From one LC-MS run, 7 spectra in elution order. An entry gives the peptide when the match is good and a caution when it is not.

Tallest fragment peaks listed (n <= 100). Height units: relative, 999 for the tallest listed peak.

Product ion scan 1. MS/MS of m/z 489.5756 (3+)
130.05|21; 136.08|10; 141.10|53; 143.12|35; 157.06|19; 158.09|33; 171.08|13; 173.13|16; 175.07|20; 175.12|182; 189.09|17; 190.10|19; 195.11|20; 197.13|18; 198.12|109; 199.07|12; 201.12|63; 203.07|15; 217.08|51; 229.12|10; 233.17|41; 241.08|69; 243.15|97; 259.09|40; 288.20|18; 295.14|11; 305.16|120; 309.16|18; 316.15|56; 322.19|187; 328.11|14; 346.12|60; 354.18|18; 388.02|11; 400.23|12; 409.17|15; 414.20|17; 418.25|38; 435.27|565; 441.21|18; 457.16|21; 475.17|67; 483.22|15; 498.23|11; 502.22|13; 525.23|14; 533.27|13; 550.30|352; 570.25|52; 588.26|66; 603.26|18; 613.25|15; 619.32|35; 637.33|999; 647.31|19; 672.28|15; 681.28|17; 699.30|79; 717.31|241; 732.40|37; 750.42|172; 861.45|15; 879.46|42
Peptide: [+57.0215]-GKSEEELSDLFR
Confidence: 0.75
Also possible: another sequence or form (prob. 0.25)
Neutral mass: 1465.705 Da
Identified fragments: y1 at 175.12, y2 at 322.19, y3 at 435.27, y4 at 550.30, y5 at 637.33, y6 at 750.42, y7 at 879.46, b2 at 243.15, b5 at 588.26, b6 at 717.31, y1-NH3 at 158.09, y2-NH3 at 305.16, y3-NH3 at 418.25, y4-NH3 at 533.27, y5-H2O at 619.32, y6-H2O at 732.40, y7-H2O at 861.45, b4-H2O at 441.21, b5-H2O at 570.25, b6-H2O at 699.30, internal LS-CO at 173.13, internal SD-CO at 175.07, internal SE-CO at 189.09, internal SE-H2O at 199.07, internal LS at 201.12, internal SD at 203.07, internal SE at 217.08, internal DL at 229.12, internal EE-H2O at 241.08, internal EE at 259.09, internal LSD at 316.15, internal SEE-H2O at 328.11, internal SEE at 346.12, internal SEEE at 475.17

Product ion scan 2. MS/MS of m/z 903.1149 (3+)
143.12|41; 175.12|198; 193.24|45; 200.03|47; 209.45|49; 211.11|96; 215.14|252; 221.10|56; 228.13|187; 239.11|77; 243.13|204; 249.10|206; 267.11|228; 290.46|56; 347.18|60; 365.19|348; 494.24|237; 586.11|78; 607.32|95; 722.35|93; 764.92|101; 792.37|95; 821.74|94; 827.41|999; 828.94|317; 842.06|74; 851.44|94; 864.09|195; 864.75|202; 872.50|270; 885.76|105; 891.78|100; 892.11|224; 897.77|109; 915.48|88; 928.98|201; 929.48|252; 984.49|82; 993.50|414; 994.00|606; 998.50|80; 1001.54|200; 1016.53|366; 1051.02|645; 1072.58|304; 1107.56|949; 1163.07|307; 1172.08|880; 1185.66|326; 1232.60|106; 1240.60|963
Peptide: VQHELDEAEERADIAESQVNK[+27.9949]LR
Confidence: 0.80
Also possible: VQHELDEAEERADIAES[+27.9949]QVNKLR (prob. 0.10)
The site of the modification is ambiguous.
Neutral mass: 2706.323 Da
Identified fragments for the leading candidate: y1 at 175.12, y7 at 872.50, y8 at 1001.54, y9 at 1072.58, y10 at 1185.66, y14++ at 828.94, y16++ at 928.98, y17++ at 993.50, y18++ at 1051.02, y19++ at 1107.56, y20++ at 1172.08, y21++ at 1240.60, y21+++ at 827.41, b2 at 228.13, b3 at 365.19, b4 at 494.24, b5 at 607.32, b6 at 722.35, y20-H2O++ at 1163.07, b2-NH3 at 211.11, b3-H2O at 347.18, internal EL-CO at 215.14, internal HE-CO at 239.11, internal EL at 243.13, internal HE-H2O at 249.10, internal HE at 267.11, y16++ M+1 at 929.48, y17++ M+1 at 994.00

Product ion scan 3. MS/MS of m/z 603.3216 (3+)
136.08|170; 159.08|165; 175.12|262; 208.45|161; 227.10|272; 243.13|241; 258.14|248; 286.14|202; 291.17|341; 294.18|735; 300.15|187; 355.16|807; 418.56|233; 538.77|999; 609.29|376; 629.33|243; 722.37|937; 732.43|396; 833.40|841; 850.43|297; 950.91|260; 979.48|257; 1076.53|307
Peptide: IKIEFTPEQIEE[+57.0215]FK
Confidence: 0.20
Also possible: IKIEFTPEQIE[+57.0215]EFK (prob. 0.20); another sequence or form (prob. 0.60)
The site of the modification is ambiguous.
Neutral mass: 1806.943 Da
Identified fragments for the leading candidate: y2 at 294.18, y4 at 609.29, y5 at 722.37, y6 at 850.43, y7 at 979.48, y8 at 1076.53, y8++ at 538.77, b6 at 732.43, y6-NH3 at 833.40, internal PE at 227.10, internal IE at 243.13, internal PEQ at 355.16

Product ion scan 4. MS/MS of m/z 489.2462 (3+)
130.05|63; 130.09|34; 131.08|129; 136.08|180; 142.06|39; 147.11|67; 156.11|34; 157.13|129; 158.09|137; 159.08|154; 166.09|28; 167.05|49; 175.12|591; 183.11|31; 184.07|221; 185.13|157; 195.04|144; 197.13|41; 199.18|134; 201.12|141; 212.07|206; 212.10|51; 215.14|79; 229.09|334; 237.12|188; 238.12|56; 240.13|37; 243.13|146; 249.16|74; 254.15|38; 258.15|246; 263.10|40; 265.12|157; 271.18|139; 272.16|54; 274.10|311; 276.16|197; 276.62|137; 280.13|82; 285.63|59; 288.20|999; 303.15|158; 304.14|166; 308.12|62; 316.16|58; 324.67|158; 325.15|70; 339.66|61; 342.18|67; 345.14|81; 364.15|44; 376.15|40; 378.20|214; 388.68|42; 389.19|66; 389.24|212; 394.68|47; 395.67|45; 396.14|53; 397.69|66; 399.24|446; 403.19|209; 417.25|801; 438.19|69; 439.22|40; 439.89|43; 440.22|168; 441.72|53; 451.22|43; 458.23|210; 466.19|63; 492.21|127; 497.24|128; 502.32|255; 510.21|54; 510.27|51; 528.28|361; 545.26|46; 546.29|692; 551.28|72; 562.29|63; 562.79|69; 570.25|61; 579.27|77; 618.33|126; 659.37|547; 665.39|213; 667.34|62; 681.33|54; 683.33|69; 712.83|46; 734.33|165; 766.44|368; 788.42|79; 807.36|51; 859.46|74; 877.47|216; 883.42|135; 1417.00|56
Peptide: NNLLQAELEELR + an aluminium ion in place of three protons (+23.958 Da) (site open)
Confidence: 0.90
Neutral mass: 1464.717 Da
Identified fragments: y1 at 175.12, y2 at 288.20, y3 at 417.25, y4 at 570.25, y4++ at 285.63, y5 at 683.33, y7 at 883.42, b2 at 229.09, b3 at 342.18, y1-NH3 at 158.09, y2-NH3 at 271.18, y3-H2O at 399.24, y4-H2O++ at 276.62, y6-H2O++ at 397.69, y8-H2O++ at 497.24, y11-H2O++ at 667.34, b2-NH3 at 212.07, b3-NH3 at 325.15, internal ELE[+23.9581] at 396.14

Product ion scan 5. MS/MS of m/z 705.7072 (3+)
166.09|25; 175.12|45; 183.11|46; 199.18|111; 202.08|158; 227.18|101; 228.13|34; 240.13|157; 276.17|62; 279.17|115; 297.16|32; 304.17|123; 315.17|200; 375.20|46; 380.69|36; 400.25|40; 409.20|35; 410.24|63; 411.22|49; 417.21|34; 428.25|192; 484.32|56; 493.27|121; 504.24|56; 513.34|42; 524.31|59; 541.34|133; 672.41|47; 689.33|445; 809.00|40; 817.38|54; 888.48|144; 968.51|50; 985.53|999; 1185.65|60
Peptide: [+57.0215]-VFAENAAGLSLPSETSPLVR
Confidence: 0.75
Also possible: another sequence or form (prob. 0.25)
Neutral mass: 2114.100 Da
Identified fragments: y1 at 175.12, y4 at 484.32, y6 at 672.41, y8 at 888.48, y9 at 985.53, y9++ at 493.27, y11 at 1185.65, b2 at 304.17, b3 at 375.20, b4 at 504.24, b6 at 689.33, b8 at 817.38, y9-NH3 at 968.51, a2 at 276.17

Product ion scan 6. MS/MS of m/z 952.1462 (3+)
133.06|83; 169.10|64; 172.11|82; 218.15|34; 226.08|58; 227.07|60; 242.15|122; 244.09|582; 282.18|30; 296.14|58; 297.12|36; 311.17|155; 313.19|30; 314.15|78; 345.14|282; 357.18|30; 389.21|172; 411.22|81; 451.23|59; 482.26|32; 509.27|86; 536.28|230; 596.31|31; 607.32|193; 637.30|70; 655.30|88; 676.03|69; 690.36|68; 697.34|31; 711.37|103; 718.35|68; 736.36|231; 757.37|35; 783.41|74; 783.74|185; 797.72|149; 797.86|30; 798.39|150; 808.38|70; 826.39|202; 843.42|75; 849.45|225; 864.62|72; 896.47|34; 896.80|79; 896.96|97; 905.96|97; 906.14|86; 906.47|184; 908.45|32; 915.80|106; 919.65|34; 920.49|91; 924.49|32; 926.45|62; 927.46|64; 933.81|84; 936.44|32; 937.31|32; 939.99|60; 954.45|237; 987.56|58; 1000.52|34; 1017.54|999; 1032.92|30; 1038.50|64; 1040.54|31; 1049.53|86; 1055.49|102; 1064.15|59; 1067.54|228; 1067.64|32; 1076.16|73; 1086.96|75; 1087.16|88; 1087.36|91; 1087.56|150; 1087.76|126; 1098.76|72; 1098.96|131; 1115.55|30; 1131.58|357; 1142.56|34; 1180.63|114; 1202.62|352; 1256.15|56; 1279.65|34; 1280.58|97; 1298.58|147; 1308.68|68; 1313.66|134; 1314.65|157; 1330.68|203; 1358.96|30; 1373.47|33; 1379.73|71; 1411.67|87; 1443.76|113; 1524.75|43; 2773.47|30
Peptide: DQTPGK[+27.9949]GTLEDQIIQANPALEAFGNAK
Confidence: 0.90
Monoisotopic mass: 2853.4145 Da
Protein's organism: Mus musculus
Neutral mass: 2853.417 Da
Identified fragments: y2 at 218.15, y4 at 389.21, y5 at 536.28, y6 at 607.32, y7 at 736.36, y8 at 849.45, y9 at 920.49, y10 at 1017.54, y10++ at 509.27, y11 at 1131.58, y12 at 1202.62, y13 at 1330.68, y14 at 1443.76, b2 at 244.09, b3 at 345.14, b6 at 655.30, b9 at 926.45, b10 at 1055.49, b12 at 1298.58, b13 at 1411.67, b14 at 1524.75, y7-H2O at 718.35, y13-NH3 at 1313.66, b2-H2O at 226.08, b2-NH3 at 227.07, b6-H2O at 637.30, b9-H2O at 908.45, b12-H2O at 1280.58, b13-H2O++ at 697.34, b21-H2O++ at 1115.55, internal PA at 169.10, internal QI at 242.15, internal PAL at 282.18, internal PGK[+27.9949] at 311.17, internal IQA at 313.19, internal QAN at 314.15, internal DQI at 357.18, internal PALE at 411.22, internal PALEA at 482.26, b9 M+1 at 927.46, y13-NH3 M+1 at 1314.65

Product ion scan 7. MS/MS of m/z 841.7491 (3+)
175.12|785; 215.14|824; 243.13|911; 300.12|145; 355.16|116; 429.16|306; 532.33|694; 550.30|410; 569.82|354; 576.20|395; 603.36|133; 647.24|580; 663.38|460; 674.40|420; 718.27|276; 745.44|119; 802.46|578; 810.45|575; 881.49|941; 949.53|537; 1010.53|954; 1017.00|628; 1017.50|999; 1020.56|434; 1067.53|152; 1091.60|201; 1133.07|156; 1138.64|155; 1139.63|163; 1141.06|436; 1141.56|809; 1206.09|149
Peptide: IEFTPEQIEEFKEAFLLFDR + a sodium ion in place of a proton (+21.982 Da) (site open)
Confidence: 0.90
Protein's organism: Mus musculus
Neutral mass: 2522.225 Da
Identified fragments: y1 at 175.12, y4 at 550.30, y5 at 663.38, y6 at 810.45, y7 at 881.49, y8 at 1010.53, y9 at 1138.64, y9++ at 569.82, y16++ at 1017.00, y17++ at 1067.53, y18++ at 1141.06, b2 at 243.13, a2 at 215.14, y16++ M+1 at 1017.50, y9 M+1 at 1139.63, y18++ M+1 at 1141.56

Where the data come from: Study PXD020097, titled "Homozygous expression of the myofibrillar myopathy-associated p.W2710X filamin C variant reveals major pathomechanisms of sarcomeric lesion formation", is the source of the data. The sample material stems from Mus musculus. Sample details: material: soleus muscle fiber sarcoplasm, laser-microdissected; extract: tryptic digest. The sample was digested using trypsin. The experiment used Q Exactive as its mass spectrometer.